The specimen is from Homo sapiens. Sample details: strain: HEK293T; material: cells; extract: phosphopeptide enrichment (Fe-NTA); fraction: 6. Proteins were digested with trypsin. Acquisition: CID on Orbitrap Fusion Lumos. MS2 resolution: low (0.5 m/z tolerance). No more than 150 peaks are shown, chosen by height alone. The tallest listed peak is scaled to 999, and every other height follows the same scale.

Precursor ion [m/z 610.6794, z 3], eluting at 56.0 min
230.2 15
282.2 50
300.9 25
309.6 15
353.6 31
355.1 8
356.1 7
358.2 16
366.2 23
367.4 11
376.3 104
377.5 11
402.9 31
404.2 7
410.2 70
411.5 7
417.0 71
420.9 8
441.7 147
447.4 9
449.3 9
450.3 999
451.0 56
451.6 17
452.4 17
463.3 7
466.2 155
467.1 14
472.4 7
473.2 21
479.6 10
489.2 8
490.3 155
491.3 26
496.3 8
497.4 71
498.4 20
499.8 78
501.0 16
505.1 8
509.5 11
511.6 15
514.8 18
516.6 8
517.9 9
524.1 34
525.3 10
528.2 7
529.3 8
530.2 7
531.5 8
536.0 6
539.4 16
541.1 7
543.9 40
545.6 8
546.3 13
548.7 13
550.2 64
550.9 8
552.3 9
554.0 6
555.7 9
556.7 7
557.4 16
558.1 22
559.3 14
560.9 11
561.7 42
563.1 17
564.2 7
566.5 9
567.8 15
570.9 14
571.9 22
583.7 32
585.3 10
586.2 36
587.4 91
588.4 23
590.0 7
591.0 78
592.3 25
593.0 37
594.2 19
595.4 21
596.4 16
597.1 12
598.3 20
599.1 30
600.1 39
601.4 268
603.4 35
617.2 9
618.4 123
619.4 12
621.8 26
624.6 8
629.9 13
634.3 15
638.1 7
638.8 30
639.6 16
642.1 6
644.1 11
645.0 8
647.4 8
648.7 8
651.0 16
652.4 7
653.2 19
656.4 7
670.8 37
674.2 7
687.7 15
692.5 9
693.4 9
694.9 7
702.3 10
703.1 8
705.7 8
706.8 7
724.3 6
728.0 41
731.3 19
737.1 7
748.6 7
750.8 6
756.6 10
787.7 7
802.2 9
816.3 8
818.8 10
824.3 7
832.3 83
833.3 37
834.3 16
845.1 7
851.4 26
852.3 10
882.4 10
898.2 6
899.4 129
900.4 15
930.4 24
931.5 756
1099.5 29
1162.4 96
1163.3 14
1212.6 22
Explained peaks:
  450.3 y6++
  931.5 b6
  601.4 y3-NH3
  466.2 b6++ or b7-H3PO4++
  490.3 y2
  899.4 y6
  618.4 y3
  376.3 y1
  832.3 b5
  499.8 y7++
  550.2 b8++
  670.8 b10++
  833.3 b5 M+1
  1099.5 b8
  621.8 b10-H3PO4++
  491.3 y2 M+1
  366.2 y4++
  1212.6 b9
  473.2 y2-NH3
  900.4 y6 M+1
  619.4 y3 M+1
  377.5 y1 M+1
Potential peptides:
#1 [+229.1629]-QPS[+79.9663]PIVPALQNK[+229.1629] 0.99
Modifications: a TMT 6/10/11-plex tag on the N-terminus, phosphorylation on S3 and a TMT 6/10/11-plex tag on K12; Molecular formula: C74[13C]8H139N18[15N]2O24P; Calculated monoisotopic mass: 1829.0218 Da; Error: -3.0 ppm; Backbone bonds with an ion: 6 of 11; Protein: Centrosome and spindle pole-associated protein 1 (CSPP1, Q1MSJ5); Precursor neutral mass: 1829.016 Da; Residues whose order the peaks leave open: Q1-I5, P7-A8